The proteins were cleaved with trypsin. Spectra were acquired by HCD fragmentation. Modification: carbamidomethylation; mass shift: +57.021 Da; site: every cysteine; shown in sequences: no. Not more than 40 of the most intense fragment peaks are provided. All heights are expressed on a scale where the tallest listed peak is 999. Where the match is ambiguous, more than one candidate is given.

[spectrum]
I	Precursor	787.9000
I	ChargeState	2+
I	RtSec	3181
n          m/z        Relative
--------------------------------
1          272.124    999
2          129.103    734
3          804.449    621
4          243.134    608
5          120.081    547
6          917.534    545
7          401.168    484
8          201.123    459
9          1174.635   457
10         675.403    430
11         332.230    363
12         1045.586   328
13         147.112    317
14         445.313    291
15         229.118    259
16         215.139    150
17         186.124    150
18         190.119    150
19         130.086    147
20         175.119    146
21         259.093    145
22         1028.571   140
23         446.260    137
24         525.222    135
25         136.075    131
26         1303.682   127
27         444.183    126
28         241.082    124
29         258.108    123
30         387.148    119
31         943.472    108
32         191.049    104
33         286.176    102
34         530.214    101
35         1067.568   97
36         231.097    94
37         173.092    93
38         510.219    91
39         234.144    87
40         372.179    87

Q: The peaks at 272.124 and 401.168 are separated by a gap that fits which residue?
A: Gap: 129.044 | Match: glutamate (E) | Residue mass: 129.043

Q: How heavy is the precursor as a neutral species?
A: Neutral mass: 1573.785 Da; formula: (m/z − 1.00728) × 2.

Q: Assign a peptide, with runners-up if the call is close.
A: [+43.0058]-DLEEQIETELGKK, 0.99

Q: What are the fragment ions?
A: 147.112 -> y1; 332.230 -> y3; 445.313 -> y4; 675.403 -> y6; 804.449 -> y7; 917.534 -> y8; 1045.586 -> y9; 1174.635 -> y10; 1303.682 -> y11; 272.124 -> b2; 401.168 -> b3; 530.214 -> b4; 129.103 -> y1-H2O; 130.086 -> y1-NH3; 1028.571 -> y9-NH3; 186.124 -> int. GK; 215.139 -> int. LE-CO; 231.097 -> int. ET; 241.082 -> int. EE-H2O; 243.134 -> int. LE; 258.108 -> int. EQ; 259.093 -> int. EE; 372.179 -> int. LEE

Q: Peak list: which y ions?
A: y1, y3, y4, y6, y7, y8, y9, y10 and y11.

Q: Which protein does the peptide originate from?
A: Coiled-coil domain-containing protein 22 (CCDC22, O60826), residues 586 to 598.